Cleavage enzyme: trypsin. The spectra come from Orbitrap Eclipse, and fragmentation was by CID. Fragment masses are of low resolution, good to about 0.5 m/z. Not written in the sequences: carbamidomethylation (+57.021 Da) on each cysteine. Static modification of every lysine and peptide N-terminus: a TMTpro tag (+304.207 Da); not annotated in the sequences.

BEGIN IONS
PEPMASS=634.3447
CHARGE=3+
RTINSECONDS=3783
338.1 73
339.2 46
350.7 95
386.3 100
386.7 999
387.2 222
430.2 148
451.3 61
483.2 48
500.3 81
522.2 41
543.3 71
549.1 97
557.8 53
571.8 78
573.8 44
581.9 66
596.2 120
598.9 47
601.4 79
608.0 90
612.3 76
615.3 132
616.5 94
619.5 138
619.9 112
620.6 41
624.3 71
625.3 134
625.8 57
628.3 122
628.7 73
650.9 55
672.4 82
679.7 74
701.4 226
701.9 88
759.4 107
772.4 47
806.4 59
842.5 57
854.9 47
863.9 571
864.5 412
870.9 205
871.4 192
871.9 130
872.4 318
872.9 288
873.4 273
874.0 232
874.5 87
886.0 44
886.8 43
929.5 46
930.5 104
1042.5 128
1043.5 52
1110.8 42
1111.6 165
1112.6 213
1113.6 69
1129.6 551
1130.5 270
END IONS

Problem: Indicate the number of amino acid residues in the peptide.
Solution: Peptide length = 14 residues.

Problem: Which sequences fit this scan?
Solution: RVPDSPWSATPIDR
Est. probability: 0.99

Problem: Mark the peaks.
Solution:
386.7	b4++
430.2	b5++
483.2	y4-NH3
500.3	y4
543.3	b2-NH3
571.8	b7++
601.4	y5
615.3	b8++
628.3	precursor-H2O+++
650.9	b9++
672.4	y6
701.4	b10++
759.4	y7
772.4	b4
806.4	b12++
842.5	b5-NH3
863.9	b13++
1042.5	y9
1043.5	y9 M+1
1129.6	y10
1130.5	y10 M+1